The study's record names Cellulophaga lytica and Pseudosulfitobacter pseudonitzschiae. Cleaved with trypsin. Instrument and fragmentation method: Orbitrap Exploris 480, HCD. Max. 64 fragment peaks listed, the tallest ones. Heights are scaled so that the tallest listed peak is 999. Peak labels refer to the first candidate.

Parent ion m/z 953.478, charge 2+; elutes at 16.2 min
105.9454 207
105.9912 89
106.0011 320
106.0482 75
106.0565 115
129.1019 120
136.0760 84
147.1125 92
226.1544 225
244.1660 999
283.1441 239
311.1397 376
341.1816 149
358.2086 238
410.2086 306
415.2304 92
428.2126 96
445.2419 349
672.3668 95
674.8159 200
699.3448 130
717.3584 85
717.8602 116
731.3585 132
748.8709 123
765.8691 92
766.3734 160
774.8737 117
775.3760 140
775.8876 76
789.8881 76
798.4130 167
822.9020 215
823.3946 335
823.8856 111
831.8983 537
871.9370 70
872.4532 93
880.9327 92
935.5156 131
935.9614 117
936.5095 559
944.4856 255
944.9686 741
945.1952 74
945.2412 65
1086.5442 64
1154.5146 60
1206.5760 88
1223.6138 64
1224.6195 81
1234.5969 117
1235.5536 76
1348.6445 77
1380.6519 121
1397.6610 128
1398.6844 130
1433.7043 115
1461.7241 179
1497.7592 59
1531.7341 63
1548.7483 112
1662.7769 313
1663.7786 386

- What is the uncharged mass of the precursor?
  1904.941 Da = 2 × (m/z − 1.00728).

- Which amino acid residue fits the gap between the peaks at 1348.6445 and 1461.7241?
  The gap is 113.0796, which matches leucine or isoleucine (L/I), residue mass 113.0841.

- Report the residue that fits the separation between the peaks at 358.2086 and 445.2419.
  Gap: 87.0333 | Match: serine (S) | Residue mass: 87.0320

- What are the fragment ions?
  y1 +K at 147.1125, y2 +P at 244.1660, y3 +N at 358.2086, y4 +S at 445.2419, y6 +NI at 672.3668, y9 +REE at 1086.5442, y10 +H at 1223.6138, y12 +SS at 1397.6610, y12++ at 699.3448, y13++ +V at 748.8709, y14++ +V at 798.4130, y15++ +F at 871.9370, b2 +YF at 311.1397, b3 +V at 410.2086, b10 at 1234.5969, b11 +N at 1348.6445, b11++ at 674.8159, b12 +I at 1461.7241, b12++ at 731.3585, b13 +S at 1548.7483, b13++ at 774.8737, b14 +N at 1662.7769, b14++ at 831.8983, y1-H2O at 129.1019, y2-H2O at 226.1544, y3-NH3 at 341.1816, y4-NH3 at 428.2126, y10-NH3 at 1206.5760, y12-NH3 at 1380.6519, y14-NH3++ at 789.8881, b13-NH3 at 1531.7341, b13-H2O++ at 765.8691, b13-NH3++ at 766.3734, b14-H2O++ at 822.9020, b14-NH3++ at 823.3946, a2 at 283.1441, parent-H2O++ at 944.4856, parent-NH3++ at 944.9686, immonium Y at 136.0760, b13++ isotope at 775.3760, y10 isotope at 1224.6195, b14 isotope at 1663.7786

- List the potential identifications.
  1. YFVVSSHREENISNPK	very high

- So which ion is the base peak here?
  The peak at m/z 244.1660 comes from y2, that is, the last 2 residues (PK), charge 1+.

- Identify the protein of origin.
  UDP-N-acetylglucosamine 2-epimerase (Celly_2636, F0R9V8, Cellulophaga lytica), residues 201 to 216.

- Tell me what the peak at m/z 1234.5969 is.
  Ion b10 is the peak at m/z 1234.5969: the first 10 residues (YFVVSSHREE), charge 1+.

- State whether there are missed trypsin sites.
  Uncut after R8; total 1.